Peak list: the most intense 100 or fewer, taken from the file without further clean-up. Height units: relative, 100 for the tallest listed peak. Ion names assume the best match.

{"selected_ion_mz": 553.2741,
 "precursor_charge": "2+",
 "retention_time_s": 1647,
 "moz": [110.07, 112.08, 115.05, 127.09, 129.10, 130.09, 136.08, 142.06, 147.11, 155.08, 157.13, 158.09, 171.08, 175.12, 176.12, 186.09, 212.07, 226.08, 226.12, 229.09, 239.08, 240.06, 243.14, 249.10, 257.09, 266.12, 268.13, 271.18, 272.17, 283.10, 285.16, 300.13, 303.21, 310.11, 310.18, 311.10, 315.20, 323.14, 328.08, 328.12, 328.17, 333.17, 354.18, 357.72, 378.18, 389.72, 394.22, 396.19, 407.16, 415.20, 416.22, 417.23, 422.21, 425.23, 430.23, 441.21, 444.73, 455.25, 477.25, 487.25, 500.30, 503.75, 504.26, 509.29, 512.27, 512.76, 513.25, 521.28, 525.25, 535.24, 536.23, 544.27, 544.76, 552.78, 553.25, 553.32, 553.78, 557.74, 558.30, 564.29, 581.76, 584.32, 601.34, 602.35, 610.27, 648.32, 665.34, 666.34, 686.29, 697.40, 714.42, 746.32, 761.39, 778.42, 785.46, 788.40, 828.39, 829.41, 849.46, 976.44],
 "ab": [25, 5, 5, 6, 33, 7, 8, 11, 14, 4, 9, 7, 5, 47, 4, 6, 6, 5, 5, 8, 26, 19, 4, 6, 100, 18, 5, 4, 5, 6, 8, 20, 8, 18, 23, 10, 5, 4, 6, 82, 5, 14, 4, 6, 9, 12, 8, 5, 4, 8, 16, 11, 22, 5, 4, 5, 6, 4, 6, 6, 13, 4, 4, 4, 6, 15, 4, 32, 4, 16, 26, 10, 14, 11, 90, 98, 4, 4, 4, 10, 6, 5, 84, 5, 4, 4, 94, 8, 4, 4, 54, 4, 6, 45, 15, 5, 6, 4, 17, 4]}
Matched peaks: 175.12 is y1 | 303.21 is y2 | 564.29 is y4 | 665.34 is y5 | 333.17 is y5++ | 778.42 is y6 | 389.72 is y6++ | 849.46 is y7 | 425.23 is y7++ | 257.09 is b2 | 328.12 is b3 | 441.21 is b4 | 158.09 is y1-NH3 | 500.30 is y4-CH4SO | 601.34 is y5-CH4SO | 648.32 is y5-NH3 | 714.42 is y6-CH4SO | 761.39 is y6-NH3 | 357.72 is y6-CH4SO++ | 785.46 is y7-CH4SO | 416.22 is y7-H2O++ | 239.08 is b2-H2O | 240.06 is b2-NH3 | 310.11 is b3-H2O | 311.10 is b3-NH3 | 115.05 is a1 | 229.09 is a2 | 300.13 is a3 | 521.28 is precursor-CH4SO++ | 544.27 is precursor-H2O++ | 544.76 is precursor-NH3++ | 186.09 is internal NA | 243.14 is internal NK | 176.12 is y1 isotope | 602.35 is y5-CH4SO isotope | 666.34 is y5 isotope
Possible sequences: {"[Formyl]-NNAITM[Oxidation]NKR": 0.70}

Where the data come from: Origin (species): Mus musculus. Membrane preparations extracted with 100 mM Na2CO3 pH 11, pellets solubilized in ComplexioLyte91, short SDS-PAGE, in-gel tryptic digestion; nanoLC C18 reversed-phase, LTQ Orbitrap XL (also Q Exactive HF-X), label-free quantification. Recorded for this sample: genotype: wild type; material: skeletal muscle; extract: integral membrane fraction (carbonate-extracted); time: adult. The protease used was trypsin.